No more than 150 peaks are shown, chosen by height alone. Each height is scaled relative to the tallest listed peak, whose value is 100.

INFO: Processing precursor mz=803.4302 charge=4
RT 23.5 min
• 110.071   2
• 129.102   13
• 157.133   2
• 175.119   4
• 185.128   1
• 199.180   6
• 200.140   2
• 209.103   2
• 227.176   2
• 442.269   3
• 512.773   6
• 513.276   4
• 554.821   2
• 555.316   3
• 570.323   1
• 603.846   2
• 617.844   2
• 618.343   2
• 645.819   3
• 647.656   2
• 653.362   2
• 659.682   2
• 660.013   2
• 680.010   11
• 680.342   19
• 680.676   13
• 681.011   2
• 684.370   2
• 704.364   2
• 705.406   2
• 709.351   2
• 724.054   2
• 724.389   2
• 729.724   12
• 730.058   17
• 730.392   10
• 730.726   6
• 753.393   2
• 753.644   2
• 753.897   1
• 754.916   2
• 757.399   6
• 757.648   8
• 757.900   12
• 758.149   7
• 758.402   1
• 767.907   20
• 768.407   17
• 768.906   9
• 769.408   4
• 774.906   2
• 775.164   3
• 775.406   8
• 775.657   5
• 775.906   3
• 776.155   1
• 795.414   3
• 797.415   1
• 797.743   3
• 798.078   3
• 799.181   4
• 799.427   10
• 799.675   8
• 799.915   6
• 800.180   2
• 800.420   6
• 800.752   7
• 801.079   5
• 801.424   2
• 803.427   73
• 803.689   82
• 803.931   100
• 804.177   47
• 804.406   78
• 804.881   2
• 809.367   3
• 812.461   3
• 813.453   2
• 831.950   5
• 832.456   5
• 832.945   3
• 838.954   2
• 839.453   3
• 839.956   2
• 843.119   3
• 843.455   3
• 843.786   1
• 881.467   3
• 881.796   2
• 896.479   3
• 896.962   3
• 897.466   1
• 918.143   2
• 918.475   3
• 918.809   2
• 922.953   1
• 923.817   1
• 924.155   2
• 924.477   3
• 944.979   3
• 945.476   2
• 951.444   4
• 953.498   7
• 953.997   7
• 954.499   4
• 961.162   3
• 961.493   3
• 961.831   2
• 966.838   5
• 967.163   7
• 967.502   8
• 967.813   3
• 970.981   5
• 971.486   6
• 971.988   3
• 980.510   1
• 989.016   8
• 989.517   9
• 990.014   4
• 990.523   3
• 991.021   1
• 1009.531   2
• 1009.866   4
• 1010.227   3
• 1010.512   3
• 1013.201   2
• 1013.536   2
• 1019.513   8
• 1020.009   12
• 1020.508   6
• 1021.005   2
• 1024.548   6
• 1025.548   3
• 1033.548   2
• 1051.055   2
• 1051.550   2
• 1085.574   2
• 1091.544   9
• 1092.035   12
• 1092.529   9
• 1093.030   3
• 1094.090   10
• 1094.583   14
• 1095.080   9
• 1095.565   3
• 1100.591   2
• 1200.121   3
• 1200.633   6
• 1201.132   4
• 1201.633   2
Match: LAKEQNKPDPLANEKPAEEKLLMRYER (confidence 0.99)
PTMs: none
Elemental formula: C140H232N40O44S
Theoretical neutral mass: 3209.6867 Da
Precursor error: +1.6 ppm
Share of listed intensity explained: 40%
Cleavages seen: 15 of 26
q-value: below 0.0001
Protein's organism: Akkermansia muciniphila
Order taken from the database: P8-D9, P10-L11, P16-E19, K20-E26
Matched peaks: 157.13 -> a_2 | 175.12 -> y_1 | 185.13 -> b_2 | 442.27 -> b_4 | 512.77 -> b_9++ | 513.28 -> b_9++ isotope | 554.82 -> y_8++ | 570.32 -> b_5 | 617.84 -> b_11++ | 618.34 -> b_11++ isotope | 653.36 -> b_12++ | 659.68 -> y_16+++ | 660.01 -> y_16+++ isotope | 684.37 -> b_6 | 729.72 -> y_18+++ | 730.06 -> y_18+++ isotope | 730.39 -> y_18+++ 2nd isotope | 730.73 -> y_18+++ 3rd isotope | 757.40 -> y_25++++ | 757.65 -> y_25++++ isotope | 757.90 -> y_25++++ 2nd isotope | 758.15 -> y_25++++ 3rd isotope | 767.91 -> y_12++ | 768.41 -> y_12++ isotope | 768.91 -> y_12++ 2nd isotope | 769.41 -> y_12++ 3rd isotope | 774.91 -> b_14++ | 775.16 -> y_26++++ | 799.18 -> precursor-NH3++++ | 799.43 -> precursor-NH3++++ isotope | 799.68 -> precursor-NH3++++ 2nd isotope | 803.43 -> precursor++++ | 812.46 -> b_7 | 831.95 -> y_13++ | 832.46 -> y_13++ isotope | 838.95 -> b_15++ | 839.45 -> b_15++ isotope | 839.96 -> b_15++ 2nd isotope | 843.12 -> y_21+++ | 843.46 -> y_21+++ isotope | 843.79 -> y_21+++ 2nd isotope | 896.48 -> y_14++ | 923.82 -> y_23+++ | 924.16 -> y_23+++ isotope | 944.98 -> y_15-NH3++ | 945.48 -> y_15-NH3++ isotope | 953.50 -> y_15++ | 954.00 -> y_15++ isotope | 954.50 -> y_15++ 2nd isotope | 966.84 -> y_24+++ | 980.51 -> y_16-NH3++ | 989.02 -> y_16++ | 989.52 -> y_16++ isotope | 990.01 -> y_16++ 2nd isotope | 990.52 -> y_16++ 3rd isotope | 1009.53 -> y_25+++ | 1009.87 -> y_25+++ isotope | 1024.55 -> b_9 | 1025.55 -> b_9 isotope | 1085.57 -> y_18-NH3++ | 1094.09 -> y_18++ | 1094.58 -> y_18++ isotope | 1095.08 -> y_18++ 2nd isotope | 1200.12 -> y_20++ | 1200.63 -> y_20++ isotope | 1201.13 -> y_20++ 2nd isotope | 1201.63 -> y_20++ 3rd isotope

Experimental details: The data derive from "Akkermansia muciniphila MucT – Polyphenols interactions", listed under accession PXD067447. Species of origin: Akkermansia muciniphila ATCC BAA-835. Sample conditions: strain: MucT (ATCC BAA-835); material: cells; medium: basal medium; treatment: vehicle control; time: 12 h. The sample was digested using trypsin. MS2 spectra: HCD, acquired on Orbitrap Exploris 480.